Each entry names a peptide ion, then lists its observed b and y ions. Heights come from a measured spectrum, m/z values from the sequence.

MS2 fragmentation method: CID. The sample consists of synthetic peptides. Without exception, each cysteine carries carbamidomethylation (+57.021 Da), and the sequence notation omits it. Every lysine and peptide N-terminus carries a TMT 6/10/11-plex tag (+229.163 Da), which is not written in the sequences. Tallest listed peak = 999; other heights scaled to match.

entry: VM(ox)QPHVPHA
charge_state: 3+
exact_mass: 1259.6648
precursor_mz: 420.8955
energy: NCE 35
Mz: [227.114,324.167,329.239,393.206,469.260,476.274,517.786,586.316,604.333,657.347]
ab: [200,300,599,200,999,200,899,799,300,200]
label: ["y2","y3","b1","y7++","b6++","b2","b7++","b8++","b3","y6"]

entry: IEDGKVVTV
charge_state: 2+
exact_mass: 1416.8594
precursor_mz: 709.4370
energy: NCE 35
Mz: [343.254,472.297,473.792,501.305,550.839,587.324,600.374,644.345,650.897,774.529,831.550,946.577,1001.603,1075.620,1100.672,1199.740]
ab: [90,120,20,170,440,839,999,10,280,10,659,120,10,140,20,10]
label: ["b1","b2","y7++","b5++","b6++","b3","b7++","b4","b8++","y5","y6","y7","b5","y8","b6","b7"]

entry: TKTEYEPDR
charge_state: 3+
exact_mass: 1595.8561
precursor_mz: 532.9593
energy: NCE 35
Mz: [175.119,331.218,344.742,387.199,395.265,404.677,459.787,516.241,541.318,605.840,633.830,654.366,679.305,711.879,909.395,1266.653]
ab: [150,20,30,160,20,30,190,90,80,679,40,20,40,999,20,10]
label: ["y1","b1","b2++","y3","b3++","y6++","b4++","y4","b5++","b6++","y8++","b7++","y5","b8++","y7","y8"]

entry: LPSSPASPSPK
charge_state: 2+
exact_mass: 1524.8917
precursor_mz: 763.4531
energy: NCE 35
Mz: [343.254,372.726,376.276,440.307,456.771,473.328,500.287,527.339,560.361,592.330,614.371,657.413,711.424,744.445,782.461,815.482,869.493,912.535,999.567,1053.578,1086.599,1183.652]
ab: [589,10,40,20,50,470,40,80,40,280,260,480,10,140,70,30,220,370,70,170,30,999]
label: ["b1","y5++","y1","b2","y7++","y2","y8++","b3","y3","y10++","b4","y4","b5","y5","b6","y6","b7","y7","y8","b9","y9","y10"]